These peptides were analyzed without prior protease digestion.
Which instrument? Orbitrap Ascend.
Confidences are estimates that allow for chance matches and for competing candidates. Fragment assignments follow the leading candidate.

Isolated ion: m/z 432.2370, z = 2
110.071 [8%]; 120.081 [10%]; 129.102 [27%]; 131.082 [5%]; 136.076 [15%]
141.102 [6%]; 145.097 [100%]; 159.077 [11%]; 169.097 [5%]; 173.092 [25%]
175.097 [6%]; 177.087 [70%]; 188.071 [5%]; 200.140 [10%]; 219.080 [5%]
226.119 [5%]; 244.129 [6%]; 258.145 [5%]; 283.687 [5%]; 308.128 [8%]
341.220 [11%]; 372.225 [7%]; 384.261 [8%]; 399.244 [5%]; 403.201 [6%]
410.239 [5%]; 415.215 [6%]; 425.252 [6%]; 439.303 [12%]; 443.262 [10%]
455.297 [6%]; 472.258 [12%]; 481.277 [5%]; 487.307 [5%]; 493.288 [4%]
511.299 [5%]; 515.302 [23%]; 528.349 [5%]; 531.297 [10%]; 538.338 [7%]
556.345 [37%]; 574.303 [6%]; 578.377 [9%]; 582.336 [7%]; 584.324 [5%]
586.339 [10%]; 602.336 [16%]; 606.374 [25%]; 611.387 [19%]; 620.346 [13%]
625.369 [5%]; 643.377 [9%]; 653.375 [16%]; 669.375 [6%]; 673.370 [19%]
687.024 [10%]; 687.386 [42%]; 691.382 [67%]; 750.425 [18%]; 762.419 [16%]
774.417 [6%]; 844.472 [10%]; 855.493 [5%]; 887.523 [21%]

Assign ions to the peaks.
y2 at 177.087, y3 at 308.128, y6 at 620.346, y7 at 691.382, y8 at 762.419, b2 at 173.092, b3 at 244.129, b4 at 372.225, b5 at 443.262, b6 at 556.345, b7 at 687.386, b8 at 774.417, y2-H2O at 159.077, y4-H2O at 403.201, y6-H2O at 602.336, y7-H2O at 673.370, b3-H2O at 226.119, b5-H2O at 425.252, b6-H2O at 538.338, b7-H2O at 669.375, a2 at 145.097, a6 at 528.349, internal AK at 200.140, internal MS at 219.080, internal AKAL at 384.261

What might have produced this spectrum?
TAAKALMSA
Reliability: 99%
Other possibilities: -

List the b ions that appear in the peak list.
b2, b3, b4, b5, b6, b7 and b8.

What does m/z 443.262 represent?
The annotation at m/z 443.262 is b5, which stands for the first 5 residues (TAAKA), charge 1+.